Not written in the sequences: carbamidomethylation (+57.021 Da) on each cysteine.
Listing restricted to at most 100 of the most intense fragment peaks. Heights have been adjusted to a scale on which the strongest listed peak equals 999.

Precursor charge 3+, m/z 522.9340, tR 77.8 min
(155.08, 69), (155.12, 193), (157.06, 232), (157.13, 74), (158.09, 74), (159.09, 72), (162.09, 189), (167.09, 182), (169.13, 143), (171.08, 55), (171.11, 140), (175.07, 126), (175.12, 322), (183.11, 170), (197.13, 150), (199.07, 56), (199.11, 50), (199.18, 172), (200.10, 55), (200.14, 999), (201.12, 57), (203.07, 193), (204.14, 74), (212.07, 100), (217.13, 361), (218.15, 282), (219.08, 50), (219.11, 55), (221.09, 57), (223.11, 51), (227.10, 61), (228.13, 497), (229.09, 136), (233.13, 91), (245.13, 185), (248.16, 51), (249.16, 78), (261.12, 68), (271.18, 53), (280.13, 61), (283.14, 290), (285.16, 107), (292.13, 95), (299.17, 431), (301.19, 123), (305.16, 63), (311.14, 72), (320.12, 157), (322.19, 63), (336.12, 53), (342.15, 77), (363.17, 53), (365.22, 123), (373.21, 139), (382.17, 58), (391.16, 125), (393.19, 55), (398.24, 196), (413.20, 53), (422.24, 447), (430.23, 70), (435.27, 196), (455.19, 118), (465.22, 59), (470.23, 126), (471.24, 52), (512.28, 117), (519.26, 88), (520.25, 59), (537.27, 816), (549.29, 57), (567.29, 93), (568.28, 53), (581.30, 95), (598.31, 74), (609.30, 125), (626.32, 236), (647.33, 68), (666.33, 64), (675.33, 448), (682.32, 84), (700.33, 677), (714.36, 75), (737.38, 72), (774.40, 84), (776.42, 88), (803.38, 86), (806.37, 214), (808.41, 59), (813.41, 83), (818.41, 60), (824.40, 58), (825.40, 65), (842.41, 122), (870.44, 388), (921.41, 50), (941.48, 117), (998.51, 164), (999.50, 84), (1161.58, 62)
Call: NIAVNNAGLYN[+0.9840]GFAK
Confidence in the match: confident
Elemental formula: C70H107N19O22 | Monoisotopic mass: 1565.7838 Da | Error: -2.3 ppm | Intensity explained: 45% | Cleavages seen: 12 of 14 | Residues the ladder does not order: N1-I2, A14-K15
Annotated peaks:
ion	m/z
a2	200.14
y5	537.27
y6	700.33
b2	228.13
y4	422.24
b3	299.17
y8	870.44
y2	218.15
b4	398.24
y3^2	183.11
N[+0.9840]GF internal	320.12
AV internal	171.11
NN internal	229.09
b6-NH3	609.30
N[+0.9840]GFA internal	391.16
y3	365.22
b5	512.28
y9	941.48
AVN internal	285.16
y7	813.41
y6-NH3^2	342.15
y5-NH3	520.25
y2-NH3	201.12
FA internal	219.11
YN[+0.9840]G internal	336.12
a3	271.18
y9^2	471.24

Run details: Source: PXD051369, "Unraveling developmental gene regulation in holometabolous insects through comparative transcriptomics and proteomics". The origin of the sample is Bombyx mori. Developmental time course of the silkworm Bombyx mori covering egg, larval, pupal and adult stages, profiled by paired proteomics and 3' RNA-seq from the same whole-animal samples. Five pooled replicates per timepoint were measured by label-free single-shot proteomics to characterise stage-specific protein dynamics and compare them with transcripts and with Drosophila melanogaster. The sample: material: whole animal; time: egg, freshly laid (white); stage: egg. Proteolysis was carried out with trypsin. Setup: Orbitrap Exploris 480, HCD.